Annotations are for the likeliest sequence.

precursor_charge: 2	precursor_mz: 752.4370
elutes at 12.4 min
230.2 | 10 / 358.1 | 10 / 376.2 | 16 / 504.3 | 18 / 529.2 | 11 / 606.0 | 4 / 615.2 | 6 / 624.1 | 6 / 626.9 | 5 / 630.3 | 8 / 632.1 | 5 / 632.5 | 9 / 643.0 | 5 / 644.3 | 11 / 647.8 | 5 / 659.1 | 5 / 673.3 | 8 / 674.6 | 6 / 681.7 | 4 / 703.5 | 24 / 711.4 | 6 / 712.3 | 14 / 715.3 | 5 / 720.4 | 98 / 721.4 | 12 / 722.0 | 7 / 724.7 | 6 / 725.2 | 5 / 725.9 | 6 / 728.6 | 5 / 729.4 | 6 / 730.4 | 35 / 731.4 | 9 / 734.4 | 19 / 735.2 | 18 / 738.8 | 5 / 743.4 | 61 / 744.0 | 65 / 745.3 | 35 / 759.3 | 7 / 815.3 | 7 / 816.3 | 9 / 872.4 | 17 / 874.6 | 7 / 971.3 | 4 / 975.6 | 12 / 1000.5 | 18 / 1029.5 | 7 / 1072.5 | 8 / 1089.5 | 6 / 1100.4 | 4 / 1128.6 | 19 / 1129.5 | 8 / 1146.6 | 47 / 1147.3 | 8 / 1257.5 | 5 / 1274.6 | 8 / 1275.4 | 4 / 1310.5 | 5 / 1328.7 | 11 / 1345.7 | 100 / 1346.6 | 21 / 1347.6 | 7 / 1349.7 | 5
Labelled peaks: 376.2 is y(1) +K[+229.1629]; 504.3 is y(2) +Q; 632.5 is y(3) +Q; 745.3 is y(4) +L; 874.6 is y(5) +E; 975.6 is y(6) +T; 1089.5 is y(7) +N; 1146.6 is y(8) +G; 358.1 is b(1) +[+229.1629]-Q; 529.2 is b(3) +GN; 630.3 is b(4) +T; 759.3 is b(5) +E; 872.4 is b(6) +L; 1000.5 is b(7) +Q; 1128.6 is b(8) +Q; 615.2 is y(3)-NH3; 1072.5 is y(7)-NH3; 743.4 is precursor-H2O++
Candidate: [+229.1629]-QGNTELQQK[+229.1629]
Posterior probability: 99%
Formula: C58[13C]8H112N16[15N]2O21
Calculated monoisotopic mass: 1502.8459 Da
Intensity explained: 33%
Cleavages seen: 8 of 8
Protein's organism: Escherichia coli
Order not shown by the fragments: none

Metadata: The sample was taken from Escherichia coli. The study tests how a high-abundance recombinant protein (BSA) interferes with quantification of E. coli host cell proteins in TMT-multiplexed carrier-proteome experiments. It compares MS2 and MS3 (SPS with real-time search) acquisition methods and introduces an interference detection channel to flag co-isolation and co-fragmentation. Recorded for this sample: strain: DH5-alpha; material: cell lysate digest; medium: LB broth. Protease for the digest: trypsin. The measurements used Orbitrap Fusion as the mass spectrometer and CID for fragmentation. MS2 resolution: low (0.5 m/z tolerance).